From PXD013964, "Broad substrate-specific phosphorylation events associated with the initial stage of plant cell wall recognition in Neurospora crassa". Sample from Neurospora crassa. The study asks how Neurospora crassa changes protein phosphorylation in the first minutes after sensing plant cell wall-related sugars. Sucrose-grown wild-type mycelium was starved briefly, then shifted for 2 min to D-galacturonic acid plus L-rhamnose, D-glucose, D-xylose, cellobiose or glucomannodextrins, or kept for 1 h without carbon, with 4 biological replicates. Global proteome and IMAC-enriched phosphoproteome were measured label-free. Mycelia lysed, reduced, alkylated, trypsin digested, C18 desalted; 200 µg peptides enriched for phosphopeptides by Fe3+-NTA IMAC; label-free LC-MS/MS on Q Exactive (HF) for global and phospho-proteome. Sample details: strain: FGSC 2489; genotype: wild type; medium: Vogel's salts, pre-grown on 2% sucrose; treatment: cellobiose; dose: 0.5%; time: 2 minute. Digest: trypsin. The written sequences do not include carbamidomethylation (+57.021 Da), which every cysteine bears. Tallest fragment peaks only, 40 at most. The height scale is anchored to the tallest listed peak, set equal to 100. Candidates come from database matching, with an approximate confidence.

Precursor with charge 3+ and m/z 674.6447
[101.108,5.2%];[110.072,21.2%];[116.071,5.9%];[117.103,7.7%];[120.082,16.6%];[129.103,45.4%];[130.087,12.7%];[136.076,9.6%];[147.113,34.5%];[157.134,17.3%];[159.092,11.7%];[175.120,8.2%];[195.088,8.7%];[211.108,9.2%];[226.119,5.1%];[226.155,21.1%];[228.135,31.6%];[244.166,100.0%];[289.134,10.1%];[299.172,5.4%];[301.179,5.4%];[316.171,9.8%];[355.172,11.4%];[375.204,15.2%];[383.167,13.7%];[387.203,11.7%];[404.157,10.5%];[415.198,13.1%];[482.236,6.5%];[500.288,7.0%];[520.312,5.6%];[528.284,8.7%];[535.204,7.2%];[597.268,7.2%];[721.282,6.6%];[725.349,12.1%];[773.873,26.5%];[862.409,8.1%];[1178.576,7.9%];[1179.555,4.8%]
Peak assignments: 244.166 is y2+ | 129.103 is y1-H2O+ | 147.113 is y1+ | 110.072 is immonium H | 226.155 is y2-H2O+ | 120.082 is immonium F | 383.167 is b4+ | 130.087 is y1-NH3+ | 159.092 is immonium W | 355.172 is a4+ | 404.157 is internal CKD | 289.134 is internal CK | 195.088 is internal GH | 597.268 is b6+ | 535.204 is internal MCKD | 482.236 is b5+ | 101.108 is immonium K
Proposed peptide: TSGHVDKFADWMCKDPK (very likely)
Modifications: only the fixed ones
Precursor mass error: -0.6 ppm
Protein: glycine--tRNA ligase (NCU00405, Q7RYQ5)
Species: Neurospora crassa
Precursor neutral mass: 2020.912 Da
Residues the ladder does not order: T1-H4, K7-D15